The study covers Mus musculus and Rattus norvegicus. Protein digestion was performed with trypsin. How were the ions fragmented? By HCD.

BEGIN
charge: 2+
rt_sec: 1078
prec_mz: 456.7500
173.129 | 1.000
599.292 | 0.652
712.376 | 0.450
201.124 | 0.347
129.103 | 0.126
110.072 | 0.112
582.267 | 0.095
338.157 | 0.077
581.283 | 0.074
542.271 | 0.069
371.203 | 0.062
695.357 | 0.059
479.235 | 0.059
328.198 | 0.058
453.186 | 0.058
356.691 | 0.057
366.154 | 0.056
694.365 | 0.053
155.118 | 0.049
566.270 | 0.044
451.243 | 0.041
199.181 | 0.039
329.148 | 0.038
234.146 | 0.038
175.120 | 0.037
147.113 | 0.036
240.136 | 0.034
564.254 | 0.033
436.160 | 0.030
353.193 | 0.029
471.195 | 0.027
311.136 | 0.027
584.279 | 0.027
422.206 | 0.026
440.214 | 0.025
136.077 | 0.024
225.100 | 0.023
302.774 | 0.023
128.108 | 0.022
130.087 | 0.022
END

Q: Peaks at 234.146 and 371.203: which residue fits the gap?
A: Gap 137.057: histidine (H), residue mass 137.059.

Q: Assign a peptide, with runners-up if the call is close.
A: SLIGGNHSK
Probability: 0.99
Other contenders: -

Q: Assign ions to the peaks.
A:
  110.07 immonium H
  129.10 y1-H2O
  130.09 y1-NH3
  147.11 y1
  173.13 a2
  201.12 b2
  225.10 internal HS
  234.15 y2
  353.19 y3-H2O
  356.69 y7²⁺
  366.15 internal GGNH
  371.20 y3
  542.27 y5
  581.28 y6-H2O
  582.27 y6-NH3
  599.29 y6
  694.37 y7-H2O
  695.36 y7-NH3
  712.38 y7

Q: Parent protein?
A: SLIT and NTRK-like protein 4 (Slitrk4, Q810B8, Mus musculus), residues 793 to 801 (not unique: other genes encoding it, 1).

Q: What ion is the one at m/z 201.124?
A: mz=201.124; ion=b2; description=the first 2 residues (SL), charge 1+

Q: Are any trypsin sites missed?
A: None were missed.